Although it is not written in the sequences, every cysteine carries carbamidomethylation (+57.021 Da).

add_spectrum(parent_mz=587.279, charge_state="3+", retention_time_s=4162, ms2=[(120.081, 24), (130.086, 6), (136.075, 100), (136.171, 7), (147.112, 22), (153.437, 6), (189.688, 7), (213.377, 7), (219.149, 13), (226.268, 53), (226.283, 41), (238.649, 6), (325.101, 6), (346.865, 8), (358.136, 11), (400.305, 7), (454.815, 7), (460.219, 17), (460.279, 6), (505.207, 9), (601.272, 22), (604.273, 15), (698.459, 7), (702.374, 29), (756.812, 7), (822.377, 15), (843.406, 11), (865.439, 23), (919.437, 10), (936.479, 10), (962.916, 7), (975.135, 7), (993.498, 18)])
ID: VFGGQDYGAYNQEALK
How sure: high
PTMs: none
Monoisotopic mass: 1758.8213 Da
Cleavages seen: 7 of 15
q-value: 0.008
Protein: GBF-interacting protein 1 N-terminal domain-containing protein (CHLRE_09g397549v5, A0A2K3DEQ6)
Residues: 555-570
Observed mass: 1758.815 Da
Fragment matches:
120.081	Imm-F
130.086	y1-NH3
136.075	Imm-Y
147.112	y1
219.149	a2
358.136	internal GGQD
460.279	y4
604.273	b6
702.374	y6
822.377	y15-NH3²⁺
865.439	y7
919.437	y8-NH3
936.479	y8
993.498	y9

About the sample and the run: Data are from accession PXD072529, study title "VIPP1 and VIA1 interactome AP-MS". The study's record names Synechocystis sp. PCC 6803 and Chlamydomonas reinhardtii. Sample details: extract: co-immunoprecipitation eluate, in-gel trypsin digest. For digestion, trypsin was used. MS/MS fragmentation: HCD.